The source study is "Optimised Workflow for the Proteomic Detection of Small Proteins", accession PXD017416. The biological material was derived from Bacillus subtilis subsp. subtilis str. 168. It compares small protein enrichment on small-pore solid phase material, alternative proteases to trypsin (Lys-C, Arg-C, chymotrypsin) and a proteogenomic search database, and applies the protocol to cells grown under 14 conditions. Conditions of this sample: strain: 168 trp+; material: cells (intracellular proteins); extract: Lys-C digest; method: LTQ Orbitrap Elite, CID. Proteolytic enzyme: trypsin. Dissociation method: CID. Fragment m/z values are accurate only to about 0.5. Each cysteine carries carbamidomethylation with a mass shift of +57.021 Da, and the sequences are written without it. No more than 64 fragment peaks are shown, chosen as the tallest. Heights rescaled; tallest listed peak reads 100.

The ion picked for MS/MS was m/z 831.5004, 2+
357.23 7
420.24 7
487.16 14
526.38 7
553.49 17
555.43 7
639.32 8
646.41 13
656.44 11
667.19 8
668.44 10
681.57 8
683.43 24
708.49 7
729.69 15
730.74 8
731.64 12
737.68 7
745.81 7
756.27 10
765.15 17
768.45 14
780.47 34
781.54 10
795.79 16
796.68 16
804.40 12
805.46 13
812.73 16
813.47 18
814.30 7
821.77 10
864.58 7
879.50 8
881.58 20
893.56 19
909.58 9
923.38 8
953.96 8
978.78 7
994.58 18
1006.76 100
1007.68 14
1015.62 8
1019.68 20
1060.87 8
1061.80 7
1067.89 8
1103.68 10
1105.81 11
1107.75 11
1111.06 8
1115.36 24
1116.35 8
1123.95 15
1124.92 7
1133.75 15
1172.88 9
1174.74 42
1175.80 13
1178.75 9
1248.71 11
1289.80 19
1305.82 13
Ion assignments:
m/z 357.23: y3 +PLK
m/z 683.43: y6 +GRI
m/z 796.68: y7 +L
m/z 909.58: y8 +L
m/z 1006.76: y9 +P
m/z 1105.81: y10 +V
m/z 553.49: y10^2
m/z 667.19: y12^2 +LN
m/z 731.64: y13^2 +E
m/z 656.44: b6
m/z 1305.82: b12
m/z 639.32: b6-NH3
m/z 1019.68: b10-NH3
m/z 1174.74: b11-H2O
m/z 1007.68: y9 isotope
m/z 1175.80: b11-H2O isotope
Hits:
#1 AEELNVPLLGRIPLK - 0.99
Modified residues: none; Chemical formula: C76H132N20O21; Calculated monoisotopic mass: 1660.9876 Da; Mass error: -0.8 ppm; Cleavages seen: 8 of 14; Organism: Bacillus subtilis; Residues whose order the peaks leave open: A1-E2, L4-N5, G10-I12, P13-K15